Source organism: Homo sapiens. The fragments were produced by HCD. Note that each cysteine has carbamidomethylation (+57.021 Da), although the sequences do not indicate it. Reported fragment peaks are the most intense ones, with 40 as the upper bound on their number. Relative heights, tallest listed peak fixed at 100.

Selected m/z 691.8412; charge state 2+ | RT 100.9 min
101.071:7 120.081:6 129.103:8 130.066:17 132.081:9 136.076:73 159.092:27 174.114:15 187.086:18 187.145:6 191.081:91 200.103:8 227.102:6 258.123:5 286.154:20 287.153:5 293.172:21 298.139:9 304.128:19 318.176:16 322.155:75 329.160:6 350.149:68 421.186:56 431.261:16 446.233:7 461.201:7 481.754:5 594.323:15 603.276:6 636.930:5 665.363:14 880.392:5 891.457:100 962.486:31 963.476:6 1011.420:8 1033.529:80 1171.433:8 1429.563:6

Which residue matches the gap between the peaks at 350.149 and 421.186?
The distance between the peaks is 71.037, which fits the residue mass of alanine (A), 71.037.

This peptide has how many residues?
12 residues in total.

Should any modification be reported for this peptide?
No reportable modification.

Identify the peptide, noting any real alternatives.
YWAAPEAYLGNK, probability 99%

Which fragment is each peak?
318.176 → y3
431.261 → y4
594.323 → y5
665.363 → y6
891.457 → y8
446.233 → y8^2+
962.486 → y9
481.754 → y9^2+
1033.529 → y10
350.149 → b2
421.186 → b3
129.103 → y1-H2O
322.155 → a2
227.102 → PE internal
258.123 → WA internal
298.139 → APE internal
329.160 → WAA internal
461.201 → PEAY internal
136.076 → immonium Y
159.092 → immonium W

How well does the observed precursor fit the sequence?
Calculated m/z 691.8406 implies an error of +0.9 ppm.

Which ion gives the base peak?
The ion y8 gives the peak at m/z 891.457; it corresponds to the last 8 residues (PEAYLGNK), charge 1+.

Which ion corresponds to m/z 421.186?
m/z 421.186 is labelled b3, which refers to the first 3 residues (YWA), charge 1+.

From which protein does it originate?
Laminin subunit alpha-1 (LAMA1, P25391), residues 568 to 579.